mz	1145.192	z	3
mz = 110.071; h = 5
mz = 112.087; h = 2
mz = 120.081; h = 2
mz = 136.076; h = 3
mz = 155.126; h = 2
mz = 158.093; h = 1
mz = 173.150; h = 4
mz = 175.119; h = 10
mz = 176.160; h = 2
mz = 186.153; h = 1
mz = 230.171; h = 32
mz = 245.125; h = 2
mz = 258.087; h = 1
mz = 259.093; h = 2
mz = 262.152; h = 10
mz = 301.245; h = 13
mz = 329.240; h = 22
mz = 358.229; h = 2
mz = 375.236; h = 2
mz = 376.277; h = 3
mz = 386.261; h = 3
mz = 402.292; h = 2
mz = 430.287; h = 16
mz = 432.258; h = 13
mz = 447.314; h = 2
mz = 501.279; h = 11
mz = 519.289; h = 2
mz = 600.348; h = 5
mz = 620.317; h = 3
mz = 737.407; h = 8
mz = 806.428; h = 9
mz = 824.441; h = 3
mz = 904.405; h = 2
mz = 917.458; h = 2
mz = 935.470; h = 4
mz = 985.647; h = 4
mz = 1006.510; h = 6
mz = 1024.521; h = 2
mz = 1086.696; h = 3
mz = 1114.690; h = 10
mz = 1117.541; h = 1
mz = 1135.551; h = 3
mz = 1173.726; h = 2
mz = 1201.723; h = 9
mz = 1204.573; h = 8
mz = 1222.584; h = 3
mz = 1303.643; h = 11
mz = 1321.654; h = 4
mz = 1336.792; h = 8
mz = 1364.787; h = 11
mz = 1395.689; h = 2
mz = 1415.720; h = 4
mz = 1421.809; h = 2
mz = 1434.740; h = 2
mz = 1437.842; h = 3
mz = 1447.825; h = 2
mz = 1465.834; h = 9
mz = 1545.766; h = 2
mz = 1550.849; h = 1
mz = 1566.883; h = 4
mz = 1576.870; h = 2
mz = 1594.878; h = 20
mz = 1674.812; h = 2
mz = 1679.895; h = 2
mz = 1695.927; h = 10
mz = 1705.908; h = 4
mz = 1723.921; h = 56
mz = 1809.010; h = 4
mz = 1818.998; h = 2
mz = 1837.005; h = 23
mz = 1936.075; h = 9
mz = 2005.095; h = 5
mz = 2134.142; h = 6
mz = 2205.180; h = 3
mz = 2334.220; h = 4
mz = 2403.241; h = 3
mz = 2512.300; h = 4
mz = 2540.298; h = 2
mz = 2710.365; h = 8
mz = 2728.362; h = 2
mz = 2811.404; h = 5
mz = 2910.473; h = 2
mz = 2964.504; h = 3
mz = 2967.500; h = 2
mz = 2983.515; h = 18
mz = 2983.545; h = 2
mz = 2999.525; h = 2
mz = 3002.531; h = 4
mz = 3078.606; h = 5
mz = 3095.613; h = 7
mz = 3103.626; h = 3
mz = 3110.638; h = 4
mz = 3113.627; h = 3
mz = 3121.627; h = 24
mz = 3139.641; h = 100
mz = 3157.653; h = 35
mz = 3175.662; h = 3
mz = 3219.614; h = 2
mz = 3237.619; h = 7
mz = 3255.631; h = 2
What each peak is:
- 175.119: y1
- 262.152: y2
- 375.236: y3
- 432.258: y4
- 329.240: b1
- 430.287: b2
- 985.647: b5
- 1114.690: b6
- 1201.723: b7
- 1364.787: b8
- 1465.834: b9
- 1594.878: b10
- 1723.921: b11
- 1837.005: b12
- 1936.075: b13
- 158.093: y1-NH3
- 245.125: y2-NH3
- 501.279: y5-H3PO4
- 600.348: y6-H3PO4
- 737.407: y7-H3PO4
- 904.405: y8-H3PO4
- 1447.825: b9-H2O
- 1576.870: b10-H2O
- 1705.908: b11-H2O
- 1818.998: b12-H2O
- 2005.095: b14-H3PO4
- 2134.142: b15-H3PO4
- 2205.180: b16-H3PO4
- 2334.220: b17-H3PO4
- 301.245: a1
- 402.292: a2
- 1086.696: a6
- 1173.726: a7
- 1336.792: a8
- 1437.842: a9
- 1566.883: a10
- 1695.927: a11
- 1809.010: a12
- 259.093: EE internal
- 110.071: H immonium
- 112.087: R-NH3 immonium
- 136.076: Y immonium
- 230.171: whole tag
Proposed peptides:
- [+229.1629]-VTPTK[+229.1629]ESYTEEIVS[+79.9663]EAES[+79.9663]HVS[+79.9663]GISR	almost certain
Elemental formula: C132[13C]8H230N33[15N]2O58P3
Share of listed intensity explained: 52%
Bond coverage: 15 of 24
Protein match: Deoxynucleotidyltransferase terminal-interacting protein 2 (DNTTIP2, Q5QJE6)
Protein positions: 128-152
Neutral mass: 3432.554 Da

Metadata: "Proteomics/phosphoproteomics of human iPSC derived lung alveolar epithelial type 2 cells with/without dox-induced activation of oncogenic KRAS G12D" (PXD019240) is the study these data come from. Species sampled: Homo sapiens. The sample: strain: iPSC line with NKX2-1 GFP and SFTPC tdTomato reporters; material: iPSC-derived alveolar epithelial type 2 cells; genotype: doxycycline-inducible KRAS G12D in AAVS1; extract: phosphopeptide enrichment; tmt mix: doxycycline vs vehicle. The proteins had been digested by trypsin. Which instrument? Q Exactive HF-X. The peak lists were processed by MaxQuant, which moves fragments of known charge to their 1+ m/z.